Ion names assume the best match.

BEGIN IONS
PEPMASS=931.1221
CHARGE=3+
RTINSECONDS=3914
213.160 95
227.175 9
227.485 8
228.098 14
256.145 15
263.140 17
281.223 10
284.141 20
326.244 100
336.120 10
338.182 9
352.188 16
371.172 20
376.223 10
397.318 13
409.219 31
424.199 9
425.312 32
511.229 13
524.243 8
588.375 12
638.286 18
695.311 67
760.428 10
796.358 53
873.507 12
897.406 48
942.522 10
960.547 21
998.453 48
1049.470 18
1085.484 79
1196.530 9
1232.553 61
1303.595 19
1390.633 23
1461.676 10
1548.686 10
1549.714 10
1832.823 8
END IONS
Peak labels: y2 at 338.182, y3 at 409.219, y4 at 524.243, y5 at 638.286, y6 at 695.311, y7 at 796.358, y8 at 897.406, y9 at 998.453, y10 at 1085.484, y11 at 1232.553, y12 at 1303.595, y13 at 1390.633, y15 at 1548.686, b2 at 213.160, b3 at 326.244, b4 at 425.312, b5 at 588.375, b7 at 760.428, b8 at 873.507, b9 at 960.547, b9-H2O at 942.522, a4 at 397.318, LL internal at 227.175, PW-CO internal at 256.145, VY internal at 263.140, PW internal at 284.141, YGD internal at 336.120, SPW internal at 371.172, LVY internal at 376.223
Candidate: VLLVYGDLSPWSASAFSTTTGNDAYR (prob. 99%)
Chemical formula: C126H187N31O41; Precursor mass error: -2.0 ppm; Backbone bonds with an ion: 20 of 25; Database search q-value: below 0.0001; Measured neutral mass: 2790.344 Da; Order taken from the database: V1-L2, G6-D7, P10-W11, S12-A13, Y25-R26

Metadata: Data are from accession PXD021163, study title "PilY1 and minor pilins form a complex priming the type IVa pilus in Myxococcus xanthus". The sample material stems from Myxococcus xanthus DK 1622. Experimental condition: strain: DK1622 derivative. The proteins underwent trypsin digestion. The instrument was Q Exactive.